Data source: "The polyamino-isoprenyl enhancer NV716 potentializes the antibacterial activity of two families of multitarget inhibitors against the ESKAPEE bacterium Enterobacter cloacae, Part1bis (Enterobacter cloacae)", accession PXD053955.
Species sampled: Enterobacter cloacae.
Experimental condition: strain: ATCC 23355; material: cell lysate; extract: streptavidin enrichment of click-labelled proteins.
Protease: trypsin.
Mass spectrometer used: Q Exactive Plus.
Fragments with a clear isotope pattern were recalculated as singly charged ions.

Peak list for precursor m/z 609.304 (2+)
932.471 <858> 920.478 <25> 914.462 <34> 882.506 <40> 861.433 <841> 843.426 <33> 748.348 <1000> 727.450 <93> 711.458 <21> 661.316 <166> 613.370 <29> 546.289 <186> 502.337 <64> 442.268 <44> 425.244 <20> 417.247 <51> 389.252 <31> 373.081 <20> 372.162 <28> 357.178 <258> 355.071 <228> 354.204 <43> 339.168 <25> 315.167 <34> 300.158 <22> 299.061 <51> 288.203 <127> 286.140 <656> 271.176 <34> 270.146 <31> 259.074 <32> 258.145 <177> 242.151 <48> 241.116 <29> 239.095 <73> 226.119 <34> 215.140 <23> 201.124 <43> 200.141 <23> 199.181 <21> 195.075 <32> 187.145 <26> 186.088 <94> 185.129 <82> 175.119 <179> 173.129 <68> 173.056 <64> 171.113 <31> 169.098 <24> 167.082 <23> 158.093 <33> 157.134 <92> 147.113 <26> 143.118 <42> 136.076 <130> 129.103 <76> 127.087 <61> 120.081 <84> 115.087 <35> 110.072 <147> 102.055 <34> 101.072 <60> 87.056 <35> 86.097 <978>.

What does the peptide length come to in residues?
The peptide has 11 residues.

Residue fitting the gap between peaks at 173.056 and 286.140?
Peak-to-peak difference 113.084; matches leucine or isoleucine (L/I), residue mass 113.084.

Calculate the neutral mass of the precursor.
Subtract 1.00728 from the m/z and multiply the result by 2: 1216.593 Da.

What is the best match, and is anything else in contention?
DGLALSDEEIR (prob. 0.99)

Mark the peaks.
175.119 [y1], 288.203 [y2], 417.247 [y3], 546.289 [y4], 661.316 [y5], 748.348 [y6], 861.433 [y7], 932.471 [y8], 173.056 [b2], 286.140 [b3], 357.178 [b4], 158.093 [y1-NH3], 271.176 [y2-NH3], 843.426 [y7-H2O], 914.462 [y8-H2O], 339.168 [b4-H2O], 258.145 [a3], 143.118 [internal GL-CO], 157.134 [internal LA-CO], 171.113 [internal GL], 173.129 [internal LS-CO], 185.129 [internal LA], 201.124 [internal LS], 242.151 [internal GLA], 86.097 [imm(L/I)], 102.055 [imm(E)]

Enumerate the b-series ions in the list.
b2, b3 and b4.

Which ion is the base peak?
The ion observed at m/z 748.348 is y6. It represents the last 6 residues (SDEEIR), charge 1+.

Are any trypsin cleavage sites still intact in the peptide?
No missed cleavages.